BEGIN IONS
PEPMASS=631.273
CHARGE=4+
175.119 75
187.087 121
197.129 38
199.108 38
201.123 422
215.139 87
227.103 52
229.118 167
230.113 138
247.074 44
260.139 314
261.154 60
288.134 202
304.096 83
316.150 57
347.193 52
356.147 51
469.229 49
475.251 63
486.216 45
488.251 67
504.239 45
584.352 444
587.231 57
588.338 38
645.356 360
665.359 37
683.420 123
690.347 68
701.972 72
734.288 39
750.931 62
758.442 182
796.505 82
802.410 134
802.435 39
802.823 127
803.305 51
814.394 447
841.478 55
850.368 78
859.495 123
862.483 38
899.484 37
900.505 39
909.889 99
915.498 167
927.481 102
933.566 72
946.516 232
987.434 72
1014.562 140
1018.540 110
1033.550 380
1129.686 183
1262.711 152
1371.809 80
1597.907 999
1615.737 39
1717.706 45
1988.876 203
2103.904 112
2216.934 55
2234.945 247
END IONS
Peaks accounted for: 187.087 y3-NH3 2+, 260.139 a2, 261.154 y2, 288.134 b2, 304.096 int(MDG), 504.239 y4, 690.347 y6, 701.972 y18 3+, 734.288 y12 2+, 802.823 y13 2+, 850.368 y7, 909.889 y15 2+, 987.434 y8, 1717.706 y14, 1988.876 y17, 2103.904 y18, 2216.934 y19-H2O, 2234.945 y19
Peptide call: TWMDGLTLHDYSDHC[+57.0215]SVNENK
ID confidence: confident, 99%
Molecular formula: C106H156N30O38S2 | Source protein: 26S proteasome non-ATPase regulatory subunit 14 (NEMVEDRAFT_v1g239961, A7RQF7) | Protein positions: 225-245 | Species: Nematostella vectensis | Measured neutral mass: 2521.063 Da | Order taken from the database: T1-W2, G5-L6, D10-D13, S16-V17, N18-E19, N20-K21

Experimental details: Taxon: Nematostella vectensis. Enzymatic digestion was performed using trypsin. Acquired on Q Exactive. The software merged each recognised isotope cluster into one peak at charge 1.